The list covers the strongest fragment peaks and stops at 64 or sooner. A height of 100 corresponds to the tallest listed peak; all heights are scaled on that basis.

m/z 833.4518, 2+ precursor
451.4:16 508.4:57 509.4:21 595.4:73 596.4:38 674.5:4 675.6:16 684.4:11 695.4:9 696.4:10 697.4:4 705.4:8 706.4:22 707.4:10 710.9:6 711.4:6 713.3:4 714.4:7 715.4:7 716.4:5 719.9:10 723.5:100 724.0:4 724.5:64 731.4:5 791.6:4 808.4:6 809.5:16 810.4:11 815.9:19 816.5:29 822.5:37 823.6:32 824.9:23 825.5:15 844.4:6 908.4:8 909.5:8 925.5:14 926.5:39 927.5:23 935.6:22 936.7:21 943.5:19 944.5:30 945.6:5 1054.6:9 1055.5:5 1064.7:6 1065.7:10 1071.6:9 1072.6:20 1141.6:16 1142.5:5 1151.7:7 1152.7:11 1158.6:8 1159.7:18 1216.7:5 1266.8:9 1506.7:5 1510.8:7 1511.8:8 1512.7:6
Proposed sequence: EVATNSELVQSGK(tmtpro), firm, 99%
PTMs: a TMTpro tag on K13; Calculated monoisotopic mass: 1664.8906 Da; Cleavages seen: 8 of 12; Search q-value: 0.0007; Observed mass: 1664.889 Da; Stretches of unproven order: E1-N5
Interpreted peaks:
451.4 16 y1
508.4 57 y2
509.4 21 y2 isotope
595.4 73 y3
596.4 38 y3 isotope
674.5 4 ?
675.6 16 ?
684.4 11 ?
695.4 9 ?
696.4 10 ?
697.4 4 ?
705.4 8 y4-H2O
706.4 22 y4-NH3
707.4 10 y4-NH3 isotope
710.9 6 ?
711.4 6 ?
713.3 4 b7-H2O
714.4 7 b7-NH3
715.4 7 ?
716.4 5 ?
719.9 10 ?
723.5 100 y4
724.0 4 ?
724.5 64 ?
731.4 5 b7
791.6 4 ?
808.4 6 ?
809.5 16 ?
810.4 11 ?
815.9 19 ?
816.5 29 a8
822.5 37 y5
823.6 32 ?
824.9 23 ?
825.5 15 ?
844.4 6 b8
908.4 8 ?
909.5 8 ?
925.5 14 b9-H2O
926.5 39 b9-NH3
927.5 23 b9-NH3 isotope
935.6 22 y6
936.7 21 ?
943.5 19 b9
944.5 30 ?
945.6 5 ?
1054.6 9 b10-NH3
1055.5 5 b10-NH3 isotope
1064.7 6 y7
1065.7 10 ?
1071.6 9 b10
1072.6 20 ?
1141.6 16 b11-NH3
1142.5 5 b11-NH3 isotope
1151.7 7 y8
1152.7 11 ?
1158.6 8 b11
1159.7 18 ?
1216.7 5 ?
1266.8 9 ?
1506.7 5 ?
1510.8 7 ?
1511.8 8 ?
1512.7 6 ?

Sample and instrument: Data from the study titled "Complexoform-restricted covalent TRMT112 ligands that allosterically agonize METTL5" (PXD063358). Organism(s): Homo sapiens. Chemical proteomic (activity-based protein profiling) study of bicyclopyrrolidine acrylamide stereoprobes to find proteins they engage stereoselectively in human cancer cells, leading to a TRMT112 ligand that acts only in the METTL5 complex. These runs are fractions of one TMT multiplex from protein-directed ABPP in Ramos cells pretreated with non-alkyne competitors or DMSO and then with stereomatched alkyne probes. The sample: strain: Ramos; material: cells; extract: streptavidin enrichment of probe-labelled proteins (protein-directed ABPP); method: TMT multiplex, MS3, Orbitrap; multiplexed conditions: DMSO or competitors FWG-1A, FWG-1B, FWG-2A, FWG-2B (50 µM, 3 h) followed by alkyne probes FWG-3A, FWG-3B, FWG-4A, FWG-4B (10 µM, 1 h); fraction: 03. The digesting enzyme was trypsin. Peptides were fragmented with CID. The fragment scans are low resolution (about ±0.5 m/z).